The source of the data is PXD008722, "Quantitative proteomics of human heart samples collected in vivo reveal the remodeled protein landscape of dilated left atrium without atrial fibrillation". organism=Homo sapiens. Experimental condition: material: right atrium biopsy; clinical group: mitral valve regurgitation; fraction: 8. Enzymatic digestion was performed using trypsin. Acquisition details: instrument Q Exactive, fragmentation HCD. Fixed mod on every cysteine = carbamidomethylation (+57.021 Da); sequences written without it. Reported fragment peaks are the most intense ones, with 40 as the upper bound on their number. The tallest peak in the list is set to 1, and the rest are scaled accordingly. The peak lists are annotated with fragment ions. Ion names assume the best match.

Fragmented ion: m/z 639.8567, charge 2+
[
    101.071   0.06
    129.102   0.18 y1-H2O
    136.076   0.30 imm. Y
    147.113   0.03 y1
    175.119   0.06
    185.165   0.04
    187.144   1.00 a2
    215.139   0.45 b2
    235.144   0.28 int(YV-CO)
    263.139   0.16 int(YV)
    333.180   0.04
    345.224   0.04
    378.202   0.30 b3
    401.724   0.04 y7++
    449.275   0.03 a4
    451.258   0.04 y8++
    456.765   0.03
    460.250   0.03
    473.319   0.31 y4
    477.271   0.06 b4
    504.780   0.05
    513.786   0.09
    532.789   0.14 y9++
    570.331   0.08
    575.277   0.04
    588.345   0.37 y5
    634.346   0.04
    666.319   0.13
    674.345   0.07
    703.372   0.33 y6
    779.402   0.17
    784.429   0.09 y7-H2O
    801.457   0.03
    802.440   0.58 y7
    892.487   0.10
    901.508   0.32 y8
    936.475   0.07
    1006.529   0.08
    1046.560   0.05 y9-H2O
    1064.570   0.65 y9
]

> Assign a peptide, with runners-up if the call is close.
1. TIYVVDN[+0.9840]GLRK (99%)

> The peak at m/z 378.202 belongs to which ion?
The peak at m/z 378.202 is b3: the first 3 residues (TIY), charge 1+.

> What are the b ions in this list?
b2, b3 and b4.

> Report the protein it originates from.
Protein unc-45 homolog B (UNC45B, Q8IWX7), residues 320 to 330.

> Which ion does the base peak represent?
The peak at m/z 187.144 comes from a2, that is, the first 2 residues (TI), charge 1+, minus CO.